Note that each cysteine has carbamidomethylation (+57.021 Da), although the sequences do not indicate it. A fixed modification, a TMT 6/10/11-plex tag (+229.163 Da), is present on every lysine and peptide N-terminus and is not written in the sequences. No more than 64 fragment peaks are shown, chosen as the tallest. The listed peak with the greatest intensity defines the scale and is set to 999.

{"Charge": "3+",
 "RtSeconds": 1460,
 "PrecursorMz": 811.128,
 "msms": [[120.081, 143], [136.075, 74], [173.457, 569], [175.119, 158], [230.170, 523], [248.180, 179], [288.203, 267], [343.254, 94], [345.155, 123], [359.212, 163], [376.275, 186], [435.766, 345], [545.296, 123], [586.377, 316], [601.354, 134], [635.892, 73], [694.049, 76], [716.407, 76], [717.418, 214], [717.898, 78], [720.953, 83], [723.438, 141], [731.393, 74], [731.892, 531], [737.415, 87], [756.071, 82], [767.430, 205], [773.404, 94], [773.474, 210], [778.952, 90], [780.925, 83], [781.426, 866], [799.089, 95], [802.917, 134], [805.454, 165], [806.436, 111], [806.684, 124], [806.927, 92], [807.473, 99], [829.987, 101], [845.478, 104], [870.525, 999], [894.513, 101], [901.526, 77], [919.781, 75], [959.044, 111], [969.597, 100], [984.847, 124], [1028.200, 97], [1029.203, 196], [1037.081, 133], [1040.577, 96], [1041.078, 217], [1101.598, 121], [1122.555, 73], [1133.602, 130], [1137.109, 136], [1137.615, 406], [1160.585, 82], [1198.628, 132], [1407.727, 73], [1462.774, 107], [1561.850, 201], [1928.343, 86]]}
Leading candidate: EWVESMGGKVPPATQK, probability 0.99
Modifications: only the fixed ones; Molecular formula: C101[13C]12H182N23[15N]3O30S; Intensity explained: 44%; Bonds covered: 9 of 15; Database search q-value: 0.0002; Order taken from the database: S5-M6, G7-K9, P12-Q15
Ions assigned:
y_1: 376.275
y_5: 773.474
y_6: 870.525
y_6++: 435.766
y_7: 969.597
y_10++: 720.953
y_12++: 829.987
y_13++: 894.513
y_15++: 1037.081
b_1: 359.212
b_2: 545.296
b_4: 773.404
b_9: 1462.774
b_9++: 731.892
b_10: 1561.850
b_10++: 781.426
parent-NH3+++: 805.454
tag ion: 230.170

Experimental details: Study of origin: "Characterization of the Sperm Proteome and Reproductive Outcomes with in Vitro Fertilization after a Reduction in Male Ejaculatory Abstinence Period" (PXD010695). Biological source: Homo sapiens. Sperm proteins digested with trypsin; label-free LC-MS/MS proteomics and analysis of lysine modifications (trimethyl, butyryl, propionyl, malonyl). Sample details: material: sperm from semen; clinical group: normal. The enzyme used for digestion was trypsin. For these measurements the instrument was Orbitrap Fusion and fragmentation was done by HCD.